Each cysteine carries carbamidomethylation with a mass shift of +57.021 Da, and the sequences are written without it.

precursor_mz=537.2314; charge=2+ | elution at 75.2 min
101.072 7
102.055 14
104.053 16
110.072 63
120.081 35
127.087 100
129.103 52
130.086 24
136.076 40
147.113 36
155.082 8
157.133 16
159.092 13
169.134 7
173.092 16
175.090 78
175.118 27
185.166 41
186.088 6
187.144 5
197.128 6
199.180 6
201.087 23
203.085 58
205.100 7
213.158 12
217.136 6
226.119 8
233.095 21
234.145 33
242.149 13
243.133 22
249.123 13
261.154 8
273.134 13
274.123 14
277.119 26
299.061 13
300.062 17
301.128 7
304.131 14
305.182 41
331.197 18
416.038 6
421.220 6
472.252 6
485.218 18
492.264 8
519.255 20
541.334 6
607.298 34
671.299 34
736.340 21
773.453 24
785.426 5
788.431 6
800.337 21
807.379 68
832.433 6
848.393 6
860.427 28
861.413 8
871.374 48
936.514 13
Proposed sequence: AMAEWYM[Oxidation]R
Chance of being right: 99%
Also possible: none
Precursor mass error: +1.1 ppm
Cleavages seen: 5 of 7
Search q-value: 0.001
Neutral mass: 1072.448 Da
Peak labels:
101.072 7 ?
102.055 14 imm(E)
104.053 16 imm(M)
110.072 63 ?
120.081 35 ?
127.087 100 ?
129.103 52 ?
130.086 24 ?
136.076 40 imm(Y)
147.113 36 ?
155.082 8 ?
157.133 16 ?
159.092 13 imm(W)
169.134 7 ?
173.092 16 ?
175.090 78 a2
175.118 27 y1
185.166 41 ?
186.088 6 ?
187.144 5 ?
197.128 6 ?
199.180 6 ?
201.087 23 ?
203.085 58 b2
205.100 7 ?
213.158 12 ?
217.136 6 ?
226.119 8 ?
233.095 21 ?
234.145 33 ?
242.149 13 ?
243.133 22 ?
249.123 13 ?
261.154 8 ?
273.134 13 ?
274.123 14 b3
277.119 26 ?
299.061 13 ?
300.062 17 ?
301.128 7 ?
304.131 14 ?
305.182 41 ?
331.197 18 ?
416.038 6 ?
421.220 6 y3-64
472.252 6 ?
485.218 18 y3
492.264 8 ?
519.255 20 ?
541.334 6 ?
607.298 34 y4-64
671.299 34 y4
736.340 21 y5-64
773.453 24 ?
785.426 5 ?
788.431 6 ?
800.337 21 y5
807.379 68 y6-64
832.433 6 ?
848.393 6 ?
860.427 28 ?
861.413 8 ?
871.374 48 y6
936.514 13 ?

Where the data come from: The sample: organism: Gallus gallus; fraction: high-pH fraction 7. Protease: trypsin. The instrument was Q Exactive, and the fragmentation method was HCD.